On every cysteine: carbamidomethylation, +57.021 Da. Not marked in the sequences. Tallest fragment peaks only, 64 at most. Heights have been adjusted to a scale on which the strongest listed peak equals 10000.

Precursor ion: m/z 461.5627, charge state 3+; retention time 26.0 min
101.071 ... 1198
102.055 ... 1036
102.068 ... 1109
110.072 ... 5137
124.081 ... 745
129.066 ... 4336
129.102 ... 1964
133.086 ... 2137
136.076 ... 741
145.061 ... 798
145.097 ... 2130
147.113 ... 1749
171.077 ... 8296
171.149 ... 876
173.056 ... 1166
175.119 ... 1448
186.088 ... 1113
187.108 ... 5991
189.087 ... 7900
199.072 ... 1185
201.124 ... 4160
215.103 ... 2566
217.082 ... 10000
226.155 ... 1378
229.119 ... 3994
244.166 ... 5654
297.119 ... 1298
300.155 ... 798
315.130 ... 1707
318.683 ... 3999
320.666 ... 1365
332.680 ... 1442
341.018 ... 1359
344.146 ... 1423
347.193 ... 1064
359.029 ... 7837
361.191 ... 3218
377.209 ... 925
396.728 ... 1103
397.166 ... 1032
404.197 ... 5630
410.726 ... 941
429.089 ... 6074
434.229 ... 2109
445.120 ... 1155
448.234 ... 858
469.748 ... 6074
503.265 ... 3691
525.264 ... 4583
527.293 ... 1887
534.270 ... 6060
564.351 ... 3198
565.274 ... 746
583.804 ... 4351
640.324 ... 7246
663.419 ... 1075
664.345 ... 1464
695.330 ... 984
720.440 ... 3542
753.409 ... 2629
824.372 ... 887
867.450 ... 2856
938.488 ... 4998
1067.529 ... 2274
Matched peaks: y(1) at 147.113, y(2) at 244.166, y(3) at 404.197, y(4) at 503.265, y(5) at 640.324, y(5)++ at 320.666, y(6) at 753.409, y(6)++ at 377.209, y(7) at 867.450, y(7)++ at 434.229, y(8) at 938.488, y(8)++ at 469.748, y(9) at 1067.529, y(9)++ at 534.270, y(10)++ at 583.804, b(2) at 217.082, y(1)-H2O at 129.102, y(2)-H2O at 226.155, y(9)-H2O++ at 525.264, b(2)-H2O at 199.072, a(2) at 189.087, int. AN at 186.088, int. DV-CO at 187.108, int. VE-CO at 201.124, int. DV at 215.103, int. VE at 229.119, int. EAN-H2O at 297.119, int. VEA at 300.155, int. EAN at 315.130, int. DVE at 344.146, int. HVC at 397.166, imm. E at 102.055, imm. H at 110.072
Candidate peptides:
1. TDVEANLHVCPK (confident, 99%)
Modifications: only the fixed ones
Precursor mass error: +0.2 ppm
Bonds covered: 10 of 11
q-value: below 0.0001
Species: Cupriavidus necator
Precursor neutral mass: 1381.666 Da
Order not shown by the fragments: T1-D2

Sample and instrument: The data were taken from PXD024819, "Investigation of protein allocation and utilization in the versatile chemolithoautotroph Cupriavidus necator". Source organism: Cupriavidus necator H16. Recorded for this sample: strain: H16 (DSM 428); genome: GCA_000009285.2; material: whole cells; setting: chemostat steady state; medium: minimal medium, ammonium limitation (fructose carbon source); dilution rate: 0.25 per hour. Cleaved with trypsin. Spectra from Q Exactive HF, fragmentation method HCD.